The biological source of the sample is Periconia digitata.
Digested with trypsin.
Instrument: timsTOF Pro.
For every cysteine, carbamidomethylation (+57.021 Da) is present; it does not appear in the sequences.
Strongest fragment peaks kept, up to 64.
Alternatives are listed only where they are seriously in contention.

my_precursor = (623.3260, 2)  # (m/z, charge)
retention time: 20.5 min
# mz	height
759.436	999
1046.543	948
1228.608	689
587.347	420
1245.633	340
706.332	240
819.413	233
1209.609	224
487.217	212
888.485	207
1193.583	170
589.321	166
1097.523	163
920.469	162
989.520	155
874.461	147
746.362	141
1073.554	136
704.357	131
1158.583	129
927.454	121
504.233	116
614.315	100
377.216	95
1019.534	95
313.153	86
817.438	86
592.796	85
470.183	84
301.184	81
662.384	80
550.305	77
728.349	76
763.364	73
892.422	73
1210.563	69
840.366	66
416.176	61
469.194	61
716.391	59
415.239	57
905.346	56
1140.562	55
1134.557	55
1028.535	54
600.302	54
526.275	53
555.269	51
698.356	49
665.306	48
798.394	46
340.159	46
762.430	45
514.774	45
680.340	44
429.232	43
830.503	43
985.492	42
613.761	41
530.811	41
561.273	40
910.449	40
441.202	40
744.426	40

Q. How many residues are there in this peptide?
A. 12 residues in total.

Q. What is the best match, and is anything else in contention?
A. AQGTEPITFKPG
Confidence in the match: almost certain, 99%

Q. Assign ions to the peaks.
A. 301.184: y3, 662.384: y6, 759.436: y7, 888.485: y8, 989.520: y9, 1046.543: y10, 487.217: b5, 798.394: b8, 1073.554: b10, 1028.535: y10-H2O, 514.774: y10-H2O++, 340.159: b4-H2O, 470.183: b5-NH3, 927.454: b9-H2O, 614.315: precursor-H2O++, 1245.633: precursor, 377.216: internal TFK, 416.176: internal QGTE, 587.347: internal PITFK